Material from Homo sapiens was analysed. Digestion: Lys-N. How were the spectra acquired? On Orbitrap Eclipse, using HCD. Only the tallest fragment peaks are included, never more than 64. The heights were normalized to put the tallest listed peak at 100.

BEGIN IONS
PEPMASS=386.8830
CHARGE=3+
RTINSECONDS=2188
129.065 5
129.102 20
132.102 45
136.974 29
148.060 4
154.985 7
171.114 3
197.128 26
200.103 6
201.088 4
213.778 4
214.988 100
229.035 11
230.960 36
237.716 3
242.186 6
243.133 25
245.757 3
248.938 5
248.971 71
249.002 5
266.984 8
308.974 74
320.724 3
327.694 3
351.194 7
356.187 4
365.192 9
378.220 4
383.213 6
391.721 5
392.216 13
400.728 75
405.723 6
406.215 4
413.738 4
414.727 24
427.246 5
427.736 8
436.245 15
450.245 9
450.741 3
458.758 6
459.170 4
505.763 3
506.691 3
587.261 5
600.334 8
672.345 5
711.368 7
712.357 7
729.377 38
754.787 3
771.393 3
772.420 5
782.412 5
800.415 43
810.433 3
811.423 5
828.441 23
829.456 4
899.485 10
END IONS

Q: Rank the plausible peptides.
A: KLKDDEVAQL (99%)

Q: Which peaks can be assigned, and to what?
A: 132.10 y(1), 729.38 b(6), 243.13 y(2)-NH3, 414.73 b(7)^2+, 828.44 b(7), 899.49 b(8), 365.19 b(6)^2+, 450.25 b(8)^2+, 600.33 b(5), 711.37 b(6)-H2O, 712.36 b(6)-NH3, 405.72 b(7)-H2O^2+, 242.19 b(2), 811.42 b(7)-NH3, 459.17 internal-DDEV, 406.22 b(7)-NH3^2+, 356.19 b(6)-H2O^2+, 810.43 b(7)-H2O, 505.76 b(9)-NH3^2+

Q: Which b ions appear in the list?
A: b2, b5, b6, b7 and b8.

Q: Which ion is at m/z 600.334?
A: The identity of the m/z 600.334 peak is b(5): the first 5 residues (KLKDD), charge 1+.

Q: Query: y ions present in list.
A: y1.

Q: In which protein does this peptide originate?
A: L-lactate dehydrogenase B chain (LDHB, P07195), residues 308 to 317.